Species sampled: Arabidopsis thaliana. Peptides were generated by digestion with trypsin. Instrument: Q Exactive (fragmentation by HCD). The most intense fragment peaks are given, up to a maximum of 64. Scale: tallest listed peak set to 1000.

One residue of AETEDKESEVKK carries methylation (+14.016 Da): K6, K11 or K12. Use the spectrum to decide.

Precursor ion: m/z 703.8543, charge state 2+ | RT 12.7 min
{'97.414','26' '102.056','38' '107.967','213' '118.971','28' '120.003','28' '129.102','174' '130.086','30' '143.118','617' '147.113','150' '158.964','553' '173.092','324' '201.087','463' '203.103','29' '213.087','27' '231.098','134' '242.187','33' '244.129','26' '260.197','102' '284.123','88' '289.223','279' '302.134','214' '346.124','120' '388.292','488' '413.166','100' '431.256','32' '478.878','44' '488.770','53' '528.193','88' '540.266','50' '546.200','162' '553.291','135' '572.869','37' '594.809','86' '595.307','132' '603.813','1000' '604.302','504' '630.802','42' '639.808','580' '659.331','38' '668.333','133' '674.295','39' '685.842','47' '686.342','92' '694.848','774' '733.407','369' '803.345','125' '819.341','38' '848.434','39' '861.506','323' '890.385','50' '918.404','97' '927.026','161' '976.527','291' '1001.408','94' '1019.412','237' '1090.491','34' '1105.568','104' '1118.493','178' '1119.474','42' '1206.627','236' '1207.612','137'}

What is seen for y1 at 147.113 and b11^2 at 630.802 fits K11 and does not fit K12. K11 accounts for y2 at 289.223, y3 at 388.292 and y6 at 733.407, which K6 cannot do. K11 bears the modification, and the peptide is AETEDKESEVK(me)K.

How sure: 0.90
Labelled peaks: 102.056 E immonium, 129.102 y1-H2O, 130.086 y1-NH3, 147.113 y1, 173.092 a2, 201.087 b2, 203.103 internal-ET-CO, 213.087 internal-ET-H2O, 231.098 internal-ET, 242.187 internal-VK(me), 244.129 internal-DK, 284.123 b3-H2O, 289.223 y2, 302.134 b3, 346.124 internal-TED, 388.292 y3, 413.166 b4-H2O, 431.256 y7^2, 488.770 y8^2, 528.193 b5-H2O, 546.200 b5, 553.291 y9^2, 594.809 y10-H2O^2, 595.307 y10-NH3^2, 603.813 y10^2, 630.802 b11^2, 659.331 y11-H2O^2, 668.333 y11^2, 674.295 b6, 694.848 precursor-H2O^2, 733.407 y6, 803.345 b7, 861.506 y7, 890.385 b8, 976.527 y8, 1001.408 b9-H2O, 1019.412 b9, 1090.491 a10, 1105.568 y9, 1118.493 b10, 1206.627 y10